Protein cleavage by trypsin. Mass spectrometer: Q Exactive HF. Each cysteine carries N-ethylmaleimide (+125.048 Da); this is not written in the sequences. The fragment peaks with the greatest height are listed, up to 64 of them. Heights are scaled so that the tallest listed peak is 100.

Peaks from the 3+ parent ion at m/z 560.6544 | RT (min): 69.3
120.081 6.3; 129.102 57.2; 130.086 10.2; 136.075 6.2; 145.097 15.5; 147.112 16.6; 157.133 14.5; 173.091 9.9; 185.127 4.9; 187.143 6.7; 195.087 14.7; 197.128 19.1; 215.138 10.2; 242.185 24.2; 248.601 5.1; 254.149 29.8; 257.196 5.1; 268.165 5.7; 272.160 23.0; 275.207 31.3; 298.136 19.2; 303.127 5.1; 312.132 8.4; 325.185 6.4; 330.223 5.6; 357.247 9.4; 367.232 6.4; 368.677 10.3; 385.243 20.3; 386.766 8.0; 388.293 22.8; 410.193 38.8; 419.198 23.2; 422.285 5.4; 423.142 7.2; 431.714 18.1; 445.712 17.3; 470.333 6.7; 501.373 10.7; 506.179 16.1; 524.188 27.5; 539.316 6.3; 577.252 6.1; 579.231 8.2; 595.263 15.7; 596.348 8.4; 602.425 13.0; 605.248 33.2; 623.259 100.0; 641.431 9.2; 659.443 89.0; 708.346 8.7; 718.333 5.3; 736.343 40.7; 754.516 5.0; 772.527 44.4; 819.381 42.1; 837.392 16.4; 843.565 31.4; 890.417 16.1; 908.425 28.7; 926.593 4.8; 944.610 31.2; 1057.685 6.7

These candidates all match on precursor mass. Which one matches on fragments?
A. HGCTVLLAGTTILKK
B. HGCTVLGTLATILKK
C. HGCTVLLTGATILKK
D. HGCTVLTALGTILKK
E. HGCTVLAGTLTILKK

D, sequence HGCTVLTALGTILKK. Matches (b and y ions) = 14 for A, 14 for B, 14 for C, 23 for D and 14 for E.

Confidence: 99%
Identified fragments:
y1-H2O 129.102
y1-NH3 130.086
internal TA-CO 145.097
y1 147.112
internal AL-CO 157.133
internal TA 173.091
internal AL 185.127
internal LT-CO 187.143
b2 195.087
internal LT-H2O 197.128
internal LT 215.138
internal LK 242.185
internal LGT-H2O 254.149
y2-H2O 257.196
internal LGT 272.160
y2 275.207
b5-H2O++ 303.127
b5++ 312.132
y6++ 330.223
b6++ 368.677
internal VLTA 385.243
y7++ 386.766
y3 388.293
b7-H2O++ 410.193
b7++ 419.198
y8++ 422.285
b3 423.142
b8-H2O++ 445.712
y4 501.373
b4-H2O 506.179
b4 524.188
a5 595.263
y5 602.425
b5-H2O 605.248
b5 623.259
y6-H2O 641.431
y6 659.443
a6 708.346
b6-H2O 718.333
b6 736.343
y7-H2O 754.516
y7 772.527
b7-H2O 819.381
b7 837.392
y8 843.565
b8-H2O 890.417
b8 908.425
y9-H2O 926.593
y9 944.610
y10 1057.685